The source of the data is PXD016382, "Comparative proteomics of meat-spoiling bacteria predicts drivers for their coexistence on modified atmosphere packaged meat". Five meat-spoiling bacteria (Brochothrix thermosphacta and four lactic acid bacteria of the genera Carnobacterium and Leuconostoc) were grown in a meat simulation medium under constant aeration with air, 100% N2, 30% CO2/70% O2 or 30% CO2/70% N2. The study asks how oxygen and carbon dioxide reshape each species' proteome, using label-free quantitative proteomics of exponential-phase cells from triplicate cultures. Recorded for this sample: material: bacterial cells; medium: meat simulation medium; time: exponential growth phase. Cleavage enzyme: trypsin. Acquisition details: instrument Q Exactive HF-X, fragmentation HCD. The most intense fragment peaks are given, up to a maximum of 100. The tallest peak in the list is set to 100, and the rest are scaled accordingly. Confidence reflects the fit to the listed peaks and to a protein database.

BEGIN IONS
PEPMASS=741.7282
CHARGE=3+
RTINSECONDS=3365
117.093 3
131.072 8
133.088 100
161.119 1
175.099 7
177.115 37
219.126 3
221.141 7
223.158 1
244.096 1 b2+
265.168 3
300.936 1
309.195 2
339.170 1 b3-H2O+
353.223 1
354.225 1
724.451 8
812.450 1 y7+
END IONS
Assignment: ENLQQVEETLNLSLTHAQR (60%)